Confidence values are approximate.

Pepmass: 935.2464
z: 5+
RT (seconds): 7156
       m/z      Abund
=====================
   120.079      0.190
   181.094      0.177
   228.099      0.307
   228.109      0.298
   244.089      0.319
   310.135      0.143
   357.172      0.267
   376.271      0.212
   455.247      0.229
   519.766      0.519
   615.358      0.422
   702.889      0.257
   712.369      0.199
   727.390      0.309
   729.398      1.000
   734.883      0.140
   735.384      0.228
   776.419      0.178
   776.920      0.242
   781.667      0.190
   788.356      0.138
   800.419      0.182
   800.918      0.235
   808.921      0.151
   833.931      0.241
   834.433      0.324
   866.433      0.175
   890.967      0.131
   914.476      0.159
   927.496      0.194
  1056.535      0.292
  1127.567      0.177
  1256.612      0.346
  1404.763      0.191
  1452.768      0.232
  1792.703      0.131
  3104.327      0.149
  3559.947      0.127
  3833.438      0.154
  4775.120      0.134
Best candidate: [+229.1629]-SLGQNPTEAELQDM[+15.9949]INEVDADGNGTIDFPEFLTMMARK[+229.1629]
Match confidence: good
Elemental formula: C194[13C]8H321N49[15N]2O69S3
Calculated monoisotopic mass: 4671.2548 Da
Bond coverage: 10 of 37
Neutral mass: 4671.196 Da
Matched peaks: 120.079 is imm(F) | 244.089 is internal ADG | 357.172 is internal LQD | 376.271 is y1 | 615.358 is b4 | 712.369 is b5-NH3 | 729.398 is b5 | 800.419 is y11^2+ | 800.918 is y11^2+ isotope | 914.476 is y13^2+ | 927.496 is b7 | 1056.535 is b8 | 1127.567 is b9 | 1256.612 is b10 | 1452.768 is y10

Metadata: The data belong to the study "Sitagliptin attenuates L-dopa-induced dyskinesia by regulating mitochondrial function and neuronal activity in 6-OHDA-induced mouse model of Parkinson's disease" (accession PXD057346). The sample derives from Mus musculus. Experimental condition: run type: fraction series; material: striatum; mixed conditions: vehicle + L-dopa and sitagliptin + L-dopa; fraction: fraction 11. The digest was prepared with trypsin. Instrument: Orbitrap Exploris 240; fragmentation: HCD.